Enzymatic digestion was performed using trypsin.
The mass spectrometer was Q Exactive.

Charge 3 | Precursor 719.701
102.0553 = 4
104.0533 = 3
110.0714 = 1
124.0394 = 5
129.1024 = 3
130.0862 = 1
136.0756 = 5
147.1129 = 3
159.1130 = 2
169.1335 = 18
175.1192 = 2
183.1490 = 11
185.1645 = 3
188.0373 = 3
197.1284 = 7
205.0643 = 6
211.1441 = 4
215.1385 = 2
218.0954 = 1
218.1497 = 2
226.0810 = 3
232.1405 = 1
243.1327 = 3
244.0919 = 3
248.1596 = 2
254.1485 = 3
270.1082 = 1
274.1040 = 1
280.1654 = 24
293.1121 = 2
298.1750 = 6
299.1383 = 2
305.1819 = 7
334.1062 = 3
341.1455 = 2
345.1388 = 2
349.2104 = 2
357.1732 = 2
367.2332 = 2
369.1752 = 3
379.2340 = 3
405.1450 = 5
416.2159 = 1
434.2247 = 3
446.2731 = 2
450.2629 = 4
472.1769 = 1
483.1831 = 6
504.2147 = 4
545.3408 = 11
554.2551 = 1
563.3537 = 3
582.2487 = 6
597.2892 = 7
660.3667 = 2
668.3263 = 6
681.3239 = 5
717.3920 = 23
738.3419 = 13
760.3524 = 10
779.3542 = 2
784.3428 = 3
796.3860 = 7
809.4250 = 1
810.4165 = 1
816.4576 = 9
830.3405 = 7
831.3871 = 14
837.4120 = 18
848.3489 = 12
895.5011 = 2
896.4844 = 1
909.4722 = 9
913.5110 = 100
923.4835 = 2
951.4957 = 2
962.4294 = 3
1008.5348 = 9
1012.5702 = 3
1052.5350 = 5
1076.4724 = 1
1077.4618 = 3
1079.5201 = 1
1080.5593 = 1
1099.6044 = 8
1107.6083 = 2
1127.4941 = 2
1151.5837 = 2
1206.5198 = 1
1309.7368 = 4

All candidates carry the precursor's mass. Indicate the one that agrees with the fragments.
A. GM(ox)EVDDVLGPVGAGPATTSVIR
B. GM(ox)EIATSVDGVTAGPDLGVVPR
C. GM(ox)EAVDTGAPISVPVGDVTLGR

C fits best. Compare the matched b and y ions: 3 for A, 4 for B and 16 for C.

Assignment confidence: high, 99%
Annotation:
* 913.5110 = y9+
* 280.1654 = internal-PIS-H2O
* 717.3920 = y7+
* 169.1335 = internal-VP-CO
* 848.3489 = b9+
* 183.1490 = internal-PI-CO
* 545.3408 = y5+
* 816.4576 = y8+
* 1099.6044 = y11+
* 197.1284 = internal-VP
* 830.3405 = b9-H2O+
* 205.0643 = b2+
* 298.1750 = internal-PIS
* 405.1450 = b4+
* 211.1441 = internal-PI
* 504.2147 = b5+
* 1309.7368 = y13+
* 102.0553 = E immonium
* 334.1062 = b3+
* 254.1485 = internal-PVG
* 1012.5702 = y10+
* 104.0533 = M immonium
* 784.3428 = b9-CH4SO+
* 369.1752 = internal-PVGD
* 215.1385 = internal-TL
* 341.1455 = b4-CH4SO+
* 345.1388 = internal-DTGA
* 446.2731 = y4+
* 660.3667 = y6+
* 175.1192 = y1+
* 895.5011 = y9-H2O+
* 1127.4941 = b12-H2O+
* 896.4844 = y9-NH3+
* 270.1082 = b3-CH4SO+
* 274.1040 = internal-DTG
* 232.1405 = y2+